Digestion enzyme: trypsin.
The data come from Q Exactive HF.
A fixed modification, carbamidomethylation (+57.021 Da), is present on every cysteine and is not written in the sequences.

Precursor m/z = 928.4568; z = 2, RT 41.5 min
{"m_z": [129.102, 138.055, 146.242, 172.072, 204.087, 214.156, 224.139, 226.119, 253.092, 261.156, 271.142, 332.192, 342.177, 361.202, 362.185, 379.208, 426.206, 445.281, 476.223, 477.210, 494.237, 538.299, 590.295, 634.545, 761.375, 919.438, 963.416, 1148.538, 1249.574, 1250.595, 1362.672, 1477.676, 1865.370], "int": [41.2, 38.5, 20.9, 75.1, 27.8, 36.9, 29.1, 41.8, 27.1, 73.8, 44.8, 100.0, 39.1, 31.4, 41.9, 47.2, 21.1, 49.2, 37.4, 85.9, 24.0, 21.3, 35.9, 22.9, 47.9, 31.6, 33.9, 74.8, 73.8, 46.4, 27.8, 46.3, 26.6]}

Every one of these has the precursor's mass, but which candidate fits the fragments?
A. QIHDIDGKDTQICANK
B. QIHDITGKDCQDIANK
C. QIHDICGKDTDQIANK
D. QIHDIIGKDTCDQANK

Pick B, QIHDITGKDCQDIANK. A count of matched b and y ions gives 7 for A, 10 for B, 8 for C and 7 for D.

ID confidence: almost certain, 99%
Assigned peaks: 129.102 (y1-H2O), 214.156 (a2), 224.139 (b2-H2O), 253.092 (int. HD), 261.156 (y2), 332.192 (y3), 361.202 (b3-H2O), 362.185 (b3-NH3), 379.208 (b3), 445.281 (y4), 476.223 (b4-H2O), 477.210 (b4-NH3), 494.237 (b4), 590.295 (b5-NH3), 919.438 (precursor-H2O 2+), 963.416 (y8), 1148.538 (y10), 1249.574 (y11), 1362.672 (y12), 1477.676 (y13)